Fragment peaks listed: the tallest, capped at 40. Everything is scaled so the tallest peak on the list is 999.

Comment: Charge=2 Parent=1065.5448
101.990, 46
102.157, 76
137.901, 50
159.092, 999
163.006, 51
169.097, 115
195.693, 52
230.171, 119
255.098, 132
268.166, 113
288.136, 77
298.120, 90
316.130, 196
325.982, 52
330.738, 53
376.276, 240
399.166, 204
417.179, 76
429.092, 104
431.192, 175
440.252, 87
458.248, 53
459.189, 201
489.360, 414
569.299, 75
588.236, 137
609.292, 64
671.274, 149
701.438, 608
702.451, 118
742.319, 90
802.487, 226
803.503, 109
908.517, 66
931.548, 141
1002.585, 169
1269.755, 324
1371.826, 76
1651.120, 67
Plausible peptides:
- (ac)-TEWETATPAVAETPDIK(tmt)	secure
Monoisotopic mass: 2129.0731 Da
Error: +0.9 ppm
Matched intensity: 74%
Backbone bonds with an ion: 8 of 16
Neutral mass: 2129.075 Da
Residues whose order the peaks leave open: T1-W3, T5-V10, P14-D15
Fragment annotation:
mz,ion
159.092,immonium W
701.438,y4
489.360,y2
376.276,y1
802.487,y5
399.166,internal-WET-H2O
459.189,b3
316.130,internal-EW
431.192,a3
1002.585,y7
671.274,b5-H2O
931.548,y6
588.236,b4
255.098,b2-H2O
230.171,intact tag
169.097,internal-PA
268.166,internal-PAV
298.120,internal-EW-H2O
288.136,internal-EW-CO
417.179,internal-WET

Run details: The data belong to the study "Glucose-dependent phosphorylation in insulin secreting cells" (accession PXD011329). Organism of origin: Rattus norvegicus. The sample: strain: INS-1E; material: cell lysate; medium: Krebs-Ringer bicarbonate HEPES buffer; multiplexed conditions: high glucose 16.7 mM and low glucose 2.5 mM at 5, 30 and 60 min. The protease here was trypsin. Spectra were acquired on LTQ Orbitrap Elite.